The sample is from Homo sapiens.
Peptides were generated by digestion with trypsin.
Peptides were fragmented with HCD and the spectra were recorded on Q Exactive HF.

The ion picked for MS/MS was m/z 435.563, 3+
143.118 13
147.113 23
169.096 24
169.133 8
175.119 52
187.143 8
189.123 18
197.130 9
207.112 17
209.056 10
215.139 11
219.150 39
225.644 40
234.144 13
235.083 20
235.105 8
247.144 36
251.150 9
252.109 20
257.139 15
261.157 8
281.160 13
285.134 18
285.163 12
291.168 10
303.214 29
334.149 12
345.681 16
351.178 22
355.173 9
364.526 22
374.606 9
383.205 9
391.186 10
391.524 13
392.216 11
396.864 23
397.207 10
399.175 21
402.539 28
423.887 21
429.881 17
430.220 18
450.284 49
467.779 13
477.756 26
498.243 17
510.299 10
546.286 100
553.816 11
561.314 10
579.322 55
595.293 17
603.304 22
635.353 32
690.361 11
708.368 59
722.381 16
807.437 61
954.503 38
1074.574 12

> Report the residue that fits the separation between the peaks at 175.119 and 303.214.
Observed 128.095, residue mass 128.095, matched to lysine (K).

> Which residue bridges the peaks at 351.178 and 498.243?
It works out to 147.065, which fits phenylalanine (F) (residue mass 147.068).

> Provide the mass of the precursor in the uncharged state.
First m/z − 1.00728, then × 3: 1303.667 Da.

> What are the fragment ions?
y1 at 175.119; int FV-CO at 219.150; y3++ at 225.644; int FV at 247.144; int NH at 252.109; int HF-CO at 257.139; y4-H2O++ at 281.160; int HF at 285.134; y2 at 303.214; b3-NH3 at 334.149; y5-H2O++ at 345.681; b3 at 351.178; b6-NH3++ at 355.173; y8+++ at 364.526; int NHF at 399.175; y9+++ at 402.539; y3 at 450.284; y7++ at 477.756; b4 at 498.243; y8++ at 546.286; y4-H2O at 561.314; y4 at 579.322; y9++ at 603.304; y5-H2O at 690.361; y5 at 708.368; y6 at 807.437; y7 at 954.503

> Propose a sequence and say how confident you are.
VNHFVEEFKR [very strong]